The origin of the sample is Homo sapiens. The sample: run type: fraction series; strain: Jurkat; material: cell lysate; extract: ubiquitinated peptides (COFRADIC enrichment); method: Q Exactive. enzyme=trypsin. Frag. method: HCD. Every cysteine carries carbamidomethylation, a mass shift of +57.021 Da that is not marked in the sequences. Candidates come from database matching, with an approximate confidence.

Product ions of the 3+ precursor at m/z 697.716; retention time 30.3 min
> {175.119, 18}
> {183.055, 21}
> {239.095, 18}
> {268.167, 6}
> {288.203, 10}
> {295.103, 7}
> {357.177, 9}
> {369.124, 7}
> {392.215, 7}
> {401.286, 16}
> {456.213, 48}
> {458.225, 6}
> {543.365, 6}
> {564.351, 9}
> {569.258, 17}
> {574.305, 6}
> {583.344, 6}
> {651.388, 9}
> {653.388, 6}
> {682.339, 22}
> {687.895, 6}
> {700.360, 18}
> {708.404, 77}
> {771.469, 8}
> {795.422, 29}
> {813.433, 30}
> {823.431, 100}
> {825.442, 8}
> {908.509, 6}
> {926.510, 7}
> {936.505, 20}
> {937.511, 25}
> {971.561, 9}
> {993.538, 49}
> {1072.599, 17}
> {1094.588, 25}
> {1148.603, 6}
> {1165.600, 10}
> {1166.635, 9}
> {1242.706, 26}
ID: [Acetyl]-ETGEKLLLATGLDGSYLLR (near certain, 99%)
PTMs: acetylation on the N-terminus
Formula: C93H155N23O31
Monoisotopic mass: 2090.1259 Da
Protein: SH2 domain-containing protein 1A (SH2D1A, O60880)
Residues: 14-32
Organism: Homo sapiens
Precursor neutral mass: 2090.126 Da
Residues the ladder does not order: E1-L6
Matched peaks: y7 823.431; y6 708.404; y9 993.538; b7 813.433; b7-H2O 795.422; y10 1094.588; b6-H2O 682.339; y8 936.505; b6 700.360; y1 175.119; b5-H2O 569.258; y3 401.286; y11 1165.600; y2 288.203; y4 564.351; y5 651.388; b8 926.510; y11-NH3 1148.603; b8-H2O 908.509; y11-H2O²⁺ 574.305; y13-NH3²⁺ 687.895